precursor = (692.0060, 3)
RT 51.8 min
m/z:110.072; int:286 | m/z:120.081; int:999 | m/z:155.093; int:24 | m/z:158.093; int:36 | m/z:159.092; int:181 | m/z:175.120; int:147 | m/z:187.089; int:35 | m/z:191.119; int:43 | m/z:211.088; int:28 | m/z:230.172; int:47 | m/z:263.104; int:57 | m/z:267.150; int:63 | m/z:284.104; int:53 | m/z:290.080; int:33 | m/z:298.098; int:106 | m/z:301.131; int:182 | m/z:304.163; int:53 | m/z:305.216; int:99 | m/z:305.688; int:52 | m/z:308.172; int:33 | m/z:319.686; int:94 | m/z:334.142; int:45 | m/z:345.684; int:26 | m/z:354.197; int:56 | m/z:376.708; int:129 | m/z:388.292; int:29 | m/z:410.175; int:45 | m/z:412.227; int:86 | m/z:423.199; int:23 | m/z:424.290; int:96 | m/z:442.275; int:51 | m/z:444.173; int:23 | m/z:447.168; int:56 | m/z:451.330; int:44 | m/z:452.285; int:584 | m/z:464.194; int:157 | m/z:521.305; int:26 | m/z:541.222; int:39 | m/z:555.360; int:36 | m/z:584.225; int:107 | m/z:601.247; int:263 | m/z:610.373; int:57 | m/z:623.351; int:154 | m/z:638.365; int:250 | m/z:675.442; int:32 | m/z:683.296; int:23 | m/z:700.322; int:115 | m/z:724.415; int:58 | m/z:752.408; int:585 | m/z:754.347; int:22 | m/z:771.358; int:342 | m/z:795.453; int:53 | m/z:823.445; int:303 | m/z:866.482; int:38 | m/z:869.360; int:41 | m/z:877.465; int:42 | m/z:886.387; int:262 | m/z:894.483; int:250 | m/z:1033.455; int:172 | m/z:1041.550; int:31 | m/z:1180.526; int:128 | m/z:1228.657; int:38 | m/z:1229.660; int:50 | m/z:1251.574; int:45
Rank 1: [TMTpro]-FWNAAFFDAVHC[Carbamidomethyl]ER (0.99)
Monoisotopic mass: 2072.9852 Da
Precursor mass error: +5.3 ppm
Share of listed intensity explained: 79%
Cleavages seen: 13 of 13
Order not shown by the fragments: none
Assigned peaks: 110.072 is immonium H; 120.081 is immonium F; 158.093 is y1-NH3; 159.092 is immonium W; 175.120 is y1; 263.104 is FD internal; 290.080 is C[Carbamidomethyl]E internal; 298.098 is HC[Carbamidomethyl] internal; 301.131 is y4(2+); 304.163 is y2; 305.216 is whole tag; 308.172 is AVH internal; 334.142 is FDA internal; 410.175 is FFD internal; 423.199 is DAVH internal; 424.290 is a1; 447.168 is y3-NH3; 452.285 is b1; 464.194 is y3; 584.225 is y4-NH3; 610.373 is a2; 638.365 is b2; 683.296 is y5-NH3; 700.322 is y5; 724.415 is a3; 752.408 is b3; 771.358 is y6; 795.453 is a4; 823.445 is b4; 866.482 is a5; 869.360 is y7-NH3; 886.387 is y7; 894.483 is b5; 1033.455 is y8; 1041.550 is b6; 1180.526 is y9; 1251.574 is y10

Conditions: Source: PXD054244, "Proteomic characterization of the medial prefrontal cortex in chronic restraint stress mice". The sample analysed here came from Mus musculus. Sample details: material: medial prefrontal cortex. The proteins underwent trypsin digestion. The instrument used was Orbitrap Fusion Lumos.